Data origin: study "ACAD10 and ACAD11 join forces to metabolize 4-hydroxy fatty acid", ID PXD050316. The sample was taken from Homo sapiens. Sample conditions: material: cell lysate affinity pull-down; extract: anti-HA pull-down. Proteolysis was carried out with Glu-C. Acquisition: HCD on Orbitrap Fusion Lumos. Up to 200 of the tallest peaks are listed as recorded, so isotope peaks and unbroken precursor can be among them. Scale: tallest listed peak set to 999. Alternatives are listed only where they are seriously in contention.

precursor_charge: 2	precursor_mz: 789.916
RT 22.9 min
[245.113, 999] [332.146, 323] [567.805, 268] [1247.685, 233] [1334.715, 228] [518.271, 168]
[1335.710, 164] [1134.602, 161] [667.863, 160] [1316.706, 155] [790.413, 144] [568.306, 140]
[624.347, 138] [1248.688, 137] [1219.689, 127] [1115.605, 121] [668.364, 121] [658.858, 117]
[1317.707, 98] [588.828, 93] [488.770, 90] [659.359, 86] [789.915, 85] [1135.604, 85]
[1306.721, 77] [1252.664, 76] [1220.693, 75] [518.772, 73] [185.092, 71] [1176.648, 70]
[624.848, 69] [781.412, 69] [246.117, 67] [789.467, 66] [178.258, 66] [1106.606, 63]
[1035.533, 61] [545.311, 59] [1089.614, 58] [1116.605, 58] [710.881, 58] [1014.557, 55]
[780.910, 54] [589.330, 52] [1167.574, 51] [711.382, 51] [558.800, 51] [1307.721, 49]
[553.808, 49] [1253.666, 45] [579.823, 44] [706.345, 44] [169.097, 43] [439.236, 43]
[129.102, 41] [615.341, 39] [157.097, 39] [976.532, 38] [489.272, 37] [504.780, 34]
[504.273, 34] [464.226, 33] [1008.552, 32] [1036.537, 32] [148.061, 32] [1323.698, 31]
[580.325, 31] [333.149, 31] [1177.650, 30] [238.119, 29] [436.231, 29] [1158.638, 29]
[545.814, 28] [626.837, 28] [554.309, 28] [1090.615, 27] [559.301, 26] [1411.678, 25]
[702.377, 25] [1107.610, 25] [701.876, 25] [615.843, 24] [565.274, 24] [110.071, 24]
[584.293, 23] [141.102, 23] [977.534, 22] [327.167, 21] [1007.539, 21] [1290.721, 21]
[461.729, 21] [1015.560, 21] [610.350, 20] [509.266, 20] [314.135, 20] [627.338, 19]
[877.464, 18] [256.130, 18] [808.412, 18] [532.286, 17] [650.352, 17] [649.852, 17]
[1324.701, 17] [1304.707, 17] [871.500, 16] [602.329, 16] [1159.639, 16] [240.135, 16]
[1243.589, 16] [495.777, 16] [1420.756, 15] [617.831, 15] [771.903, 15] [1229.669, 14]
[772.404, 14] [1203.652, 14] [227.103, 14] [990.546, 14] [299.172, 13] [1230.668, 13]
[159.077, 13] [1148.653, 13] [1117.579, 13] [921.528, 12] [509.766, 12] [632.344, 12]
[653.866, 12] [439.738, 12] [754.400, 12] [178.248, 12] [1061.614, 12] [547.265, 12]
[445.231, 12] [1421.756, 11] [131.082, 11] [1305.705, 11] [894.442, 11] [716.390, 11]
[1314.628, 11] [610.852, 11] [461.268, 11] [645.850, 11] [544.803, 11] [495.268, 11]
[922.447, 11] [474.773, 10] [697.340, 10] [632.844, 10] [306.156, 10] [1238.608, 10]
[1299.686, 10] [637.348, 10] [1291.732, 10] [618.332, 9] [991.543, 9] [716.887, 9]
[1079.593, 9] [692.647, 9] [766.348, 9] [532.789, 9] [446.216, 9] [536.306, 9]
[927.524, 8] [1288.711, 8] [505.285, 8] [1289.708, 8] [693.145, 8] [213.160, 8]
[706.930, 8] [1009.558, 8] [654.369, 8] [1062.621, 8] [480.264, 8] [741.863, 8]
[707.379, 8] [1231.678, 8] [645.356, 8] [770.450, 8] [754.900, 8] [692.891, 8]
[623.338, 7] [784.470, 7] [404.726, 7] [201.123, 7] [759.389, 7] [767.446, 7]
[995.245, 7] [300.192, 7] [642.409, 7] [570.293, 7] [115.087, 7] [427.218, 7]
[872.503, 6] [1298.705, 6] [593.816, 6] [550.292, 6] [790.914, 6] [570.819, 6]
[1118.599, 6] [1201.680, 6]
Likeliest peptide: ASPAHTSRGGLVISPE
ID confidence: high, 99%
Taxon: Homo sapiens
Observed mass: 1577.817 Da
Order not fixed by the main ion series: none
Fragment ions: y2 at 245.11; y3 at 332.15; b12^2+ at 567.81; b13 at 1247.69; b14 at 1334.72; b11^2+ at 518.27; b14 M+1 at 1335.71; b12 at 1134.60; b14^2+ at 667.86; b14-H2O at 1316.71; precursor^2+ M+1 at 790.41; b12^2+ M+1 at 568.31; b13^2+ at 624.35; b13 M+1 at 1248.69; a13 at 1219.69; y11 at 1115.61; b14^2+ M+1 at 668.36; b14-H2O^2+ at 658.86; b14-H2O M+1 at 1317.71; b14-H2O^2+ M+1 at 659.36; precursor^2+ at 789.92; b12 M+1 at 1135.60; a14 at 1306.72; y12 at 1252.66; a13 M+1 at 1220.69; b11^2+ M+1 at 518.77; SP internal at 185.09; b13^2+ M+1 at 624.85; precursor-H2O^2+ M+1 at 781.41; y2 M+1 at 246.12; a12 at 1106.61; b11 at 1035.53; y11 M+1 at 1116.61; y14^2+ at 710.88; y10 at 1014.56; precursor-H2O^2+ at 780.91; y14^2+ M+1 at 711.38; b12-H2O^2+ at 558.80; a14 M+1 at 1307.72; y12 M+1 at 1253.67; PA internal at 169.10; b13-H2O^2+ at 615.34; SP-CO internal at 157.10; b5 at 464.23; b11 M+1 at 1036.54; y1 at 148.06; y13 at 1323.70; y3 M+1 at 333.15; b3-H2O at 238.12; a5 at 436.23; y12^2+ at 626.84; b12-H2O^2+ M+1 at 559.30; y14-H2O^2+ M+1 at 702.38; a12 M+1 at 1107.61; y14-H2O^2+ at 701.88; b13-H2O^2+ M+1 at 615.84; b6 at 565.27; imm H at 110.07; PA-CO internal at 141.10; b4 at 327.17; a11 at 1007.54; b10^2+ at 461.73; y10 M+1 at 1015.56; b11-H2O^2+ at 509.27; y3-H2O at 314.14; y12^2+ M+1 at 627.34; b3 at 256.13; b8 at 808.41; y13 M+1 at 1324.70; y14 at 1420.76; y12-H2O^2+ at 617.83; b13-H2O at 1229.67; y2-H2O at 227.10; a4 at 299.17; b13-H2O M+1 at 1230.67; b2 at 159.08; b12-NH3 at 1117.58; b11-H2O^2+ M+1 at 509.77; y15^2+ at 754.40; b6-H2O at 547.27; y4 at 445.23; y14 M+1 at 1421.76; a2 at 131.08; b15^2+ at 716.39; b10 at 922.45; PAH internal at 306.16; y12-H2O^2+ M+1 at 618.33; b15^2+ M+1 at 716.89; b5-H2O at 446.22; y9 at 927.52; LV internal at 213.16; b15-H2O^2+ at 707.38; b13-H2O M+2 at 1231.68; y15^2+ M+1 at 754.90; IS internal at 201.12; VIS internal at 300.19; y4-H2O at 427.22; precursor^2+ M+2 at 790.91